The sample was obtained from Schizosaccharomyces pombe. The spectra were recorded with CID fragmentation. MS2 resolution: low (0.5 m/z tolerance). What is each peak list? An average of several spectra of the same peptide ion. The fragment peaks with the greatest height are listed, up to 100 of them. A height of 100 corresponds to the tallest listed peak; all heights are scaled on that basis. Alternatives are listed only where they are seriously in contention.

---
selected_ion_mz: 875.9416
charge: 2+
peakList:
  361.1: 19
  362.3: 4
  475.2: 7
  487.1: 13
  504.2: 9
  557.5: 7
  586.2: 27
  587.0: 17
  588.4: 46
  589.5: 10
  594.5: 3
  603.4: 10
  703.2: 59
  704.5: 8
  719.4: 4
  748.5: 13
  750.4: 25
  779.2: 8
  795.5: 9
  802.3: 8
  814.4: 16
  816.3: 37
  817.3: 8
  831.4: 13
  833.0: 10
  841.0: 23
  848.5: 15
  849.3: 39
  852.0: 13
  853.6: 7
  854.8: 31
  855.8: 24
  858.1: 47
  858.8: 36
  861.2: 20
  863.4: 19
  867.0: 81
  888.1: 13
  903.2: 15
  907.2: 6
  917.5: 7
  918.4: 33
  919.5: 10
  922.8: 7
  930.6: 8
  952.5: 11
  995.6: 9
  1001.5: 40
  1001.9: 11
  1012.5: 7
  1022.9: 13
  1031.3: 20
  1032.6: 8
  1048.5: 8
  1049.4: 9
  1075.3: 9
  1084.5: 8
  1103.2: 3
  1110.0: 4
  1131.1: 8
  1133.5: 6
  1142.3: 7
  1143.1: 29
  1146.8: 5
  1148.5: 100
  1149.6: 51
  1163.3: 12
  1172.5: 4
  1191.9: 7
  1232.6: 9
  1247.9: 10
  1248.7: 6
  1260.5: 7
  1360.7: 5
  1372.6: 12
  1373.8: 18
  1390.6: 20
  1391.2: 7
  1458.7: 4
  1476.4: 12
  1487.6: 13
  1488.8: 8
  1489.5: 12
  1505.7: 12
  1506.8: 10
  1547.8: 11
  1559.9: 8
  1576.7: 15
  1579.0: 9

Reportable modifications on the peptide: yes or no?
No reportable modification.

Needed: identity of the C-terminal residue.
Residue: arginine (R).

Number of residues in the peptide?
The peptide has 15 residues.

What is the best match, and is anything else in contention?
QFDLVFNALDNLDAR (99%)

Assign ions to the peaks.
y3 = 361.1, y5 = 588.4, y6 = 703.2, y7 = 816.3, y9 = 1001.5, y10 = 1148.5, y12 = 1360.7, b4 = 504.2, b5 = 603.4, b6 = 750.4, b9 = 1048.5, b12 = 1390.6, b13 = 1505.7, b14 = 1576.7, y13-17 = 1458.7, b4-17 = 487.1, b5-17 = 586.2, b8-18 = 917.5, b8-17 = 918.4, b11-17 = 1260.5, b12-18 = 1372.6, b13-18 = 1487.6, prec-18^2 = 867.0, y3 iso1 = 362.3, y5 iso1 = 589.5, y7 iso1 = 817.3, b8-17 iso1 = 919.5, y10 iso1 = 1149.6, b13 iso1 = 1506.8

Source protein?
Ubiquitin-activating enzyme E1-like (uba2, O42939), residues 116 to 130.

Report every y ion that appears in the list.
y3, y5, y6, y7, y9, y10 and y12.